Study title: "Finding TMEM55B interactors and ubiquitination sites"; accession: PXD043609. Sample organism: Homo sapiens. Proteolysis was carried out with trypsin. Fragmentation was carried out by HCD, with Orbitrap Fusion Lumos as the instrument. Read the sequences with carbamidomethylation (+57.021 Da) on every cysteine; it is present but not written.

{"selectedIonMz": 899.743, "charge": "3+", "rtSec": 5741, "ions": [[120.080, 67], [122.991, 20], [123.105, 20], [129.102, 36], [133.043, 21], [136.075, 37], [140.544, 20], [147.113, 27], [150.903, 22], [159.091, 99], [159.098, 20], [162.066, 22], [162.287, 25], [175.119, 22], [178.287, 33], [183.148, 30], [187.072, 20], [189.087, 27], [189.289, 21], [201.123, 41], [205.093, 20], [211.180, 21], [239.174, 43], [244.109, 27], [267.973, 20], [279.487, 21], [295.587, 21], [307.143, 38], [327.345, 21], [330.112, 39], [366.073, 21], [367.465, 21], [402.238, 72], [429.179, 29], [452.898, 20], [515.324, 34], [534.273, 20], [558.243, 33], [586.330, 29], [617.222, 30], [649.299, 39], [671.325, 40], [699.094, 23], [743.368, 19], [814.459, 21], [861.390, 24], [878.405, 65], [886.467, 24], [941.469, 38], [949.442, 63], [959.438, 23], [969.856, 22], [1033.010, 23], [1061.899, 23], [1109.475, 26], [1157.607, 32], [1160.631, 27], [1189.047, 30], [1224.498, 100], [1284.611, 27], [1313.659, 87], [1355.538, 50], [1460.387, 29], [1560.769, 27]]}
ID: LSGMLDGLVNVGWMDCATQDNLCK - 90%
Monoisotopic mass: 2696.2067 Da
Bonds covered: 11 of 23
Residues whose order the peaks leave open: L1-S2, G3-V9, N10-W13, T18-Q19, N21-L22
Annotated peaks: {"y1-H2O": 129.102, "Imm-C(cam)": 133.043, "y1": 147.113, "Imm-W": 159.091, "b2": 201.123, "y2": 307.143, "y4": 534.273, "y5": 649.299, "y7": 878.405, "b9": 886.467, "y8": 949.442, "y9": 1109.475, "y10": 1224.498, "y11": 1355.538}